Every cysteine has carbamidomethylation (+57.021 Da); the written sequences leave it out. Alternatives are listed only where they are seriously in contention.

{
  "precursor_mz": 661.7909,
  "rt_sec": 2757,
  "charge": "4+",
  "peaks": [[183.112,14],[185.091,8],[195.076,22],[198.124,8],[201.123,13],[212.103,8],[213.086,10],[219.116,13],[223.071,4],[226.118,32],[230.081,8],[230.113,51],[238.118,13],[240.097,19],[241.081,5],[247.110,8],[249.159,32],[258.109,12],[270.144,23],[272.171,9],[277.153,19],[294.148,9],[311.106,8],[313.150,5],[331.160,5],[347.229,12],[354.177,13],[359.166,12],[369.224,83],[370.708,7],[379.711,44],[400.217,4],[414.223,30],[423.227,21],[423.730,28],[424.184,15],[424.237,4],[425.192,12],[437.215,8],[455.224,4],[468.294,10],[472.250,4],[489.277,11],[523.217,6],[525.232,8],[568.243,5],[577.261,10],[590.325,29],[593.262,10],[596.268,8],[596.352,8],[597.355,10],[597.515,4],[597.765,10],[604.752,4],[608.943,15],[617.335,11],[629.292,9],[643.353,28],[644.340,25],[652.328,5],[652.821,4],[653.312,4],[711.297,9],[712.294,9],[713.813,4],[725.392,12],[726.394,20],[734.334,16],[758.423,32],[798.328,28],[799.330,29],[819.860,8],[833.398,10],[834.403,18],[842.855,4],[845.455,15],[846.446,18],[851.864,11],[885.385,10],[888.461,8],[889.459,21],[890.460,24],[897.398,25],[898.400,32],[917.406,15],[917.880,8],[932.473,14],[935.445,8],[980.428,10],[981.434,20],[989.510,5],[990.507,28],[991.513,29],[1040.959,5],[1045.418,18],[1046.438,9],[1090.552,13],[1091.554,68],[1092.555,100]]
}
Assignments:
y2 +M[Oxidation]K	294.148
y5++ +ETT	313.150
y8 +SHM	980.428
y15++	851.864
y15+++	568.243
y21++++	597.515
b2 +EQ	258.109
y15-CH4SO++	819.860
y15-H2O++	842.855
b2-H2O	240.097
b2-NH3	241.081
b5-H2O	593.262
a2	230.113
y21++++ isotope	597.765
First choice: EQPQQTVMPDHSQSASHMETTM[Oxidation]K
Match confidence: about even
Close rivals: EQPQQTVMPDHSQSASHM[Oxidation]ETTMK (less likely)
The fragments leave the site open.

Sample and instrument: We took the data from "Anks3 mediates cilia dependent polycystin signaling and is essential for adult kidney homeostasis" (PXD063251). This sample is of Mus musculus origin. Sample details: strain: Pkd1 flox/flox; Pax8rtTA; TetOCre; material: primary kidney cell culture; extract: anti-Anks3 immunoprecipitate, 75 kDa gel band. Digestion protease: trypsin. The instrument in this experiment was Q Exactive Plus.